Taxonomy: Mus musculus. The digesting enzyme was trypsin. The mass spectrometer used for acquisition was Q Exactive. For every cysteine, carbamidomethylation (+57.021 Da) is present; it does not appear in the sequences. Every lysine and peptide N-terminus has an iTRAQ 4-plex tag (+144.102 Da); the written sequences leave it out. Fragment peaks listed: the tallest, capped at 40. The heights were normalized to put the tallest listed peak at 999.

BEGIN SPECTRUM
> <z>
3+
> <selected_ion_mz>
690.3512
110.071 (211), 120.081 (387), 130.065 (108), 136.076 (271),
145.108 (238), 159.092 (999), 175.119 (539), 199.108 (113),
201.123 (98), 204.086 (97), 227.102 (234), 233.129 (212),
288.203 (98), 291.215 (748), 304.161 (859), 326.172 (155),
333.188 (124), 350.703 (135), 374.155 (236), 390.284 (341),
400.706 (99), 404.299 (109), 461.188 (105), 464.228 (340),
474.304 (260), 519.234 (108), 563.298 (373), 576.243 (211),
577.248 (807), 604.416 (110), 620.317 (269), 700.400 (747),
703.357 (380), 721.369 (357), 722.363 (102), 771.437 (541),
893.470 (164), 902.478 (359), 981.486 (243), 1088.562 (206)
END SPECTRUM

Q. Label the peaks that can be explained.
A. y1 +R 175.119, y4 +VVT 474.304, y6 +PE 700.400, y6^2+ 350.703, y7 +A 771.437, y8 +M 902.478, y9 +W 1088.562, b2 +ST 333.188, b3 +M 464.228, b4 +V 563.298, b5 +G 620.317, b6 +T 721.369, b8 +PY 981.486, b6-H2O 703.357, int TP 199.108, int VT 201.123, int PE 227.102, int PEV 326.172, Y immonium 136.076, W immonium 159.092, cleaved tag 145.108

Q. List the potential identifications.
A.
  STMVGTPYWMAPEVVTR (secure, 99%)

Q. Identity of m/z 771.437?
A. You are looking at y7 at m/z 771.437, which corresponds to the last 7 residues (APEVVTR), charge 1+.